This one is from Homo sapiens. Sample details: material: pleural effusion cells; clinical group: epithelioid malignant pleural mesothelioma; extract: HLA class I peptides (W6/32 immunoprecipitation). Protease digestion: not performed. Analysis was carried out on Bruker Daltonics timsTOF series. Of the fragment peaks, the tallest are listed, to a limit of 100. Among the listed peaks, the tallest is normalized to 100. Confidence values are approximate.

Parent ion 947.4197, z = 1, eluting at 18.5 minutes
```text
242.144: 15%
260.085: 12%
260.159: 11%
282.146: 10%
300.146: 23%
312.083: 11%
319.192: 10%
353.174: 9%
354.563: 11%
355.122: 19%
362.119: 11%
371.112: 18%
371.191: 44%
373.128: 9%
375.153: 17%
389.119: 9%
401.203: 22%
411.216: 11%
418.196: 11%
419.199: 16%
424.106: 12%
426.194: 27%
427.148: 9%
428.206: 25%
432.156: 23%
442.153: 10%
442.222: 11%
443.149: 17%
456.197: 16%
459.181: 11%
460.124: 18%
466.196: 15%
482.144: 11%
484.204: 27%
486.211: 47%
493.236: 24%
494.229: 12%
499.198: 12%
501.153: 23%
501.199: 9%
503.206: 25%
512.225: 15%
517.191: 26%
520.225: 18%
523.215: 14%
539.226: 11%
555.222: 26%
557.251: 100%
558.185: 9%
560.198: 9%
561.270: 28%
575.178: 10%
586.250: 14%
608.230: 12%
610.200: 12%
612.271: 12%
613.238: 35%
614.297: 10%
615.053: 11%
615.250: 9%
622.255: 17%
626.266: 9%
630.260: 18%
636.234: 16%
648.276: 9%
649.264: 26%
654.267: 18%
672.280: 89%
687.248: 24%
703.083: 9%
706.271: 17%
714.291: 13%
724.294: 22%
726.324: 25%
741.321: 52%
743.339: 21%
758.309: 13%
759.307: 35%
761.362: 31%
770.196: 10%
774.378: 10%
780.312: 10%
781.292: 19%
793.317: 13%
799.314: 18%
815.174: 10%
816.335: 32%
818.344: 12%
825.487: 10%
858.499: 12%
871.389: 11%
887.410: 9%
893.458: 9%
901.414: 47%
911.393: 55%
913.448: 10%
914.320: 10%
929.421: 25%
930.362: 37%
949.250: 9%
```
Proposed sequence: GELQEDSGL
Match probability: 99%
Modifications: none
Bond coverage: 7 of 8
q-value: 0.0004
Measured neutral mass: 946.412 Da
Residues the ladder does not order: G1-E2
Fragment annotation: 557.251 = b5; 672.280 = b6; 486.211 = int(LQED); 371.191 = int(ELQ); 759.307 = b7; 816.335 = b8; 761.362 = y7; 929.421 = precursor-H2O; 428.206 = b4; 300.146 = b3; 743.339 = y7-H2O; 355.122 = int(QED-H2O); 630.260 = y6-H2O; 654.267 = b6-H2O; 520.225 = y5; 799.314 = b8-NH3; 260.085 = int(DSG); 539.226 = b5-H2O; 373.128 = int(QED); 648.276 = y6; 353.174 = int(ELQ-H2O)